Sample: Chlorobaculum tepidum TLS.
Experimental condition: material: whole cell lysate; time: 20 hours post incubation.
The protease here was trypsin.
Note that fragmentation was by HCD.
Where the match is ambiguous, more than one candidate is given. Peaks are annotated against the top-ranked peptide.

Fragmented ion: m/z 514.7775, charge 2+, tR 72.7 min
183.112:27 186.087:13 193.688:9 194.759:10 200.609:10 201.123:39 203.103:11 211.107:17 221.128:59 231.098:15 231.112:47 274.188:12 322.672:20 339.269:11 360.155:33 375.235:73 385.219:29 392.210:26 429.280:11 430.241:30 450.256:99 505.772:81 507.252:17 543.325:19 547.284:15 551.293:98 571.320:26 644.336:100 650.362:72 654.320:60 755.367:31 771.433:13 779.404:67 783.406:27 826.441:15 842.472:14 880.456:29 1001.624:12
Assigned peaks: 274.188 y2 +VR, 375.235 y3 +T, 547.284 y5 +GD, 644.336 y6 +P, 322.672 y6++, 450.256 y8++ +VR, 385.219 b3 +EVR, 654.320 b6 +PGD, 755.367 b7 +T, 783.406 y7-NH3, 392.210 y7-NH3++, 211.107 b2-H2O, 201.123 a2, 505.772 precursor-H2O++
Proposed sequence: EVRPGDTVR
Match confidence: 0.98
Mods: none
Formula: C42H73N15O15
Calculated monoisotopic mass: 1027.5411 Da
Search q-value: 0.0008
Source protein: Large ribosomal subunit protein bL19 (rplS, Q8KD91)
Taxon: Chlorobaculum tepidum
Neutral mass: 1027.540 Da
Specificity: one end was not made by the enzyme
Order not fixed by the main ion series: V2-R3, G5-D6, V8-R9